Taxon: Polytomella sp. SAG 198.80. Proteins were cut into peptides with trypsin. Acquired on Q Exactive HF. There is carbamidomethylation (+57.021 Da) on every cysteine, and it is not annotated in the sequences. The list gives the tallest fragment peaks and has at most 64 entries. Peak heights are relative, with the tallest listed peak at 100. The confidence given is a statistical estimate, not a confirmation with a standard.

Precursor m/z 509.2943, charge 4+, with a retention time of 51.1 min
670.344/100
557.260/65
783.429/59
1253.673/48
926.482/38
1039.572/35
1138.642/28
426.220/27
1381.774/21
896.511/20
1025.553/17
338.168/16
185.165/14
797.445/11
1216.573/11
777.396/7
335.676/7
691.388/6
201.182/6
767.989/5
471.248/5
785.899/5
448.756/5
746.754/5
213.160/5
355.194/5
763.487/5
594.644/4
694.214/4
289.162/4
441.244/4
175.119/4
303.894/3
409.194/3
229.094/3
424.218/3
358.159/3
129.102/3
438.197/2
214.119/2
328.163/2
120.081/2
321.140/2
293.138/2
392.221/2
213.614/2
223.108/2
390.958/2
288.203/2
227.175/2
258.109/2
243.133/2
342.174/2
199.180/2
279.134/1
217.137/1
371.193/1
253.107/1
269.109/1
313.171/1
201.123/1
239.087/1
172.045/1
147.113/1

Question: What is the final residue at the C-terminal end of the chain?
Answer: R, arginine.

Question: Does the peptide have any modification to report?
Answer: Modifications to report: none.

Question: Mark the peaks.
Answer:
- 670.344: y_5
- 557.260: y_4
- 783.429: y_6
- 1253.673: y_10
- 1138.642: b_10
- 426.220: y_3
- 1381.774: y_11
- 896.511: b_8
- 1025.553: y_8
- 185.165: a_2
- 335.676: y_5^2
- 691.388: y_11^2
- 213.160: b_2
- 763.487: b_7-H2O
- 289.162: y_2
- 441.244: int LVNN
- 175.119: y_1
- 409.194: y_3-NH3
- 229.094: int NN
- 358.159: int DLE
- 214.119: int VN
- 328.163: int VNN
- 392.221: y_6^2
- 213.614: y_3^2
- 227.175: int LL
- 243.133: int LE
- 342.174: int NNL
- 199.180: int LL-CO
- 279.134: y_4^2

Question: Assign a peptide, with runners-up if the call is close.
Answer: VLVNNLKDLELLLMHNR
Chance of being right: 0.99

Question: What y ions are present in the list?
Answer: y1, y2, y3, y4, y5, y6, y8, y10 and y11.

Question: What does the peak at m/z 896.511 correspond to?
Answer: At m/z 896.511 the ion is b_8, which denotes the first 8 residues (VLVNNLKD), charge 1+.

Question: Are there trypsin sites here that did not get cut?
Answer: 1 altogether: after K7.

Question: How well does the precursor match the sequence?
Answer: The deviation from the calculated m/z of 509.2937 is +1.2 ppm.